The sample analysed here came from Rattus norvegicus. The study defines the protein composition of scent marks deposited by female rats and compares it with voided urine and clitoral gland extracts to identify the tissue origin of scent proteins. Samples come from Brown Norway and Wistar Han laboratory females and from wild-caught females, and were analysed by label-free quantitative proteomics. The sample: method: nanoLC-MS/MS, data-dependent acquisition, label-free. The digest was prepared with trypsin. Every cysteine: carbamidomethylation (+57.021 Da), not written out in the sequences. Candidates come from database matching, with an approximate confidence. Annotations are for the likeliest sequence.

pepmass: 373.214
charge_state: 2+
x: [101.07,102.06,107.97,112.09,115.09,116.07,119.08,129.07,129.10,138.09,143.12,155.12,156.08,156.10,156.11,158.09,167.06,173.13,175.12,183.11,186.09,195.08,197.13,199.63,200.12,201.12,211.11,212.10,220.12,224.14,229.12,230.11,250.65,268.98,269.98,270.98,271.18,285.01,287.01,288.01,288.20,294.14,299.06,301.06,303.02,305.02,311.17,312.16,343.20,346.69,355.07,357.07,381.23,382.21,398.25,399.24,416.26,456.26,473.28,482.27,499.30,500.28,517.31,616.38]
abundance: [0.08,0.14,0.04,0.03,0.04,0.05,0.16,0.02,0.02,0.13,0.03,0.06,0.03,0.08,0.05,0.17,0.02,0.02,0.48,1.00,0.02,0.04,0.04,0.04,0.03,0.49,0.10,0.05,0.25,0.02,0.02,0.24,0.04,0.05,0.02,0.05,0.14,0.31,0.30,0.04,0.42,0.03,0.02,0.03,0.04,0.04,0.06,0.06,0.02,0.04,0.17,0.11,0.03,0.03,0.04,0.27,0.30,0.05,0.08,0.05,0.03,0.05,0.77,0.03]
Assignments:
175.12,y1 +R
288.20,y2 +L
416.26,y4 +GA
517.31,y5 +T
616.38,y6 +V
229.12,b2 +EV
158.09,y1-NH3
271.18,y2-NH3
398.25,y4-H2O
399.24,y4-NH3
200.12,y4-NH3²⁺
499.30,y5-H2O
500.28,y5-NH3
250.65,y5-NH3²⁺
211.11,b2-H2O
312.16,b3-H2O
102.06,a1
201.12,a2
101.07,internal-GA-CO
129.07,internal-GA
212.10,internal-TGA-H2O
230.11,internal-TGA
343.20,internal-TGAL
112.09,immonium R-NH3
Sequence: EVTGALR
Confidence: fairly high, 95%
Theoretical neutral mass: 744.4130 Da; Share of listed intensity explained: 52%; Bonds covered: 5 of 6; Stretches of unproven order: G4-A5